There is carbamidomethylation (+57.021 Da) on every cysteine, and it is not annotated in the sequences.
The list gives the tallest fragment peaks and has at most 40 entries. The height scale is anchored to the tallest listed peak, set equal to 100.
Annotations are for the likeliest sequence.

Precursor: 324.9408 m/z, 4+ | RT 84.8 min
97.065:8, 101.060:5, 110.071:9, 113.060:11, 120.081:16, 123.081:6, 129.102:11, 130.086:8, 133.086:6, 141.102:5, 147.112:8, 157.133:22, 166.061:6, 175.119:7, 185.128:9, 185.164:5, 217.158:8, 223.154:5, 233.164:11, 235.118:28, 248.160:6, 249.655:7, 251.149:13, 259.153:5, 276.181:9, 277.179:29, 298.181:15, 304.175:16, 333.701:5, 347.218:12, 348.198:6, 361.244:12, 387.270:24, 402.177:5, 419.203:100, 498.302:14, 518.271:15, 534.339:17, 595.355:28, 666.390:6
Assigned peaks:
| m/z | ion |
|---|---|
| 147.112 | y1 +K |
| 248.160 | y2 +T |
| 361.244 | y3 +L |
| 498.302 | y4 +H |
| 249.655 | y4 2+ |
| 595.355 | y5 +P |
| 298.181 | y5 2+ |
| 666.390 | y6 +A |
| 333.701 | y6 2+ |
| 304.175 | b2 +RF |
| 419.203 | b3 +D |
| 518.271 | b4 +V |
| 129.102 | y1-H2O |
| 130.086 | y1-NH3 |
| 402.177 | b3-NH3 |
| 276.181 | a2 |
| 157.133 | internal LA-CO |
| 185.128 | internal LA |
| 223.154 | internal HL-CO |
| 235.118 | internal PH |
| 251.149 | internal HL |
| 110.071 | immonium H |
| 120.081 | immonium F |
Interpretation: RFDVLAPHLTK, 99%
Mods: none; Monoisotopic mass: 1295.7350 Da; Matched intensity: 68%; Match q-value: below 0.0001; From protein: Unconventional myosin-XVIIIa (Myo18a, Q9JMH9); Location: 1120-1130; Observed mass: 1295.734 Da

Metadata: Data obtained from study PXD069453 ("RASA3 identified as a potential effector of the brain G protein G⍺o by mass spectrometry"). Sample: Mus musculus. Recorded for this sample: material: whole brain lysate immunoprecipitate; treatment: anti-Gαo IP, GDP; dose: 100 µM nucleotide; extract: gel plug in-gel tryptic digest. Peptides were generated by digestion with trypsin. Measurements were performed with Q Exactive Plus as the instrument.